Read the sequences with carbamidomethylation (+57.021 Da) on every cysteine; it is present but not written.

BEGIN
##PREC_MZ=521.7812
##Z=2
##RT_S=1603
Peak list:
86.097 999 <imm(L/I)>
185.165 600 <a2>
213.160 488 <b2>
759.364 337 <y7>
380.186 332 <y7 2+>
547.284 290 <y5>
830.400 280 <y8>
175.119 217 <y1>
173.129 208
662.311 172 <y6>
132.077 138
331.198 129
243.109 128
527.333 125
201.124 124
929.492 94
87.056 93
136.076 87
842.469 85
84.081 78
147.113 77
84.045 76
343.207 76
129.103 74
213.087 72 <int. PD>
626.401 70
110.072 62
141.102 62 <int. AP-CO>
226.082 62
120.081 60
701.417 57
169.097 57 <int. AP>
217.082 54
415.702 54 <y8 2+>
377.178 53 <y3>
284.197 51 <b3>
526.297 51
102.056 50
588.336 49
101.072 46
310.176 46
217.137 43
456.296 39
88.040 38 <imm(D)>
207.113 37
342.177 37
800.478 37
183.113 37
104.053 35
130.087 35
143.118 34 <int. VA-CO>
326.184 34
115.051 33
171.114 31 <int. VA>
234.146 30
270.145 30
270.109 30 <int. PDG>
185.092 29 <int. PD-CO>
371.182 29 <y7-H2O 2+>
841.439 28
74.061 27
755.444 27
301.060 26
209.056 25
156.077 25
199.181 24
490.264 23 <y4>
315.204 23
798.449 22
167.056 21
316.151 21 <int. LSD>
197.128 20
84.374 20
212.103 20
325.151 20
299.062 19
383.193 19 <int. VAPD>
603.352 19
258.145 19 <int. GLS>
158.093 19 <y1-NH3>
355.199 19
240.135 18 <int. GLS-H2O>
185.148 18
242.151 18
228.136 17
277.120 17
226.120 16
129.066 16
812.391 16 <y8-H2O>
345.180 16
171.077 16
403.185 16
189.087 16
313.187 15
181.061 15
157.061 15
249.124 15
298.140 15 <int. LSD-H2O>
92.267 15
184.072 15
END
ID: IVAPDGLSDR
Posterior probability: 0.99
Mods: none | Formula: C44H75N13O16 | Theoretical neutral mass: 1041.5455 Da | Error: +2.3 ppm | Cleavages seen: 7 of 9 | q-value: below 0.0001 | Neutral mass: 1041.548 Da | Order not fixed by the main ion series: I1-V2, S8-D9
Apparently also in the isolation window: ISSEVAIPAR, charge 2, m/z 521.80; its peaks: 201.124 (b2) | 343.207 (y3) | 456.296 (y4) | 527.333 (y5) | 626.401 (y6) | 755.444 (y7) | 842.469 (y8)

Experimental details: The protease here was trypsin. Precursors were fragmented using HCD.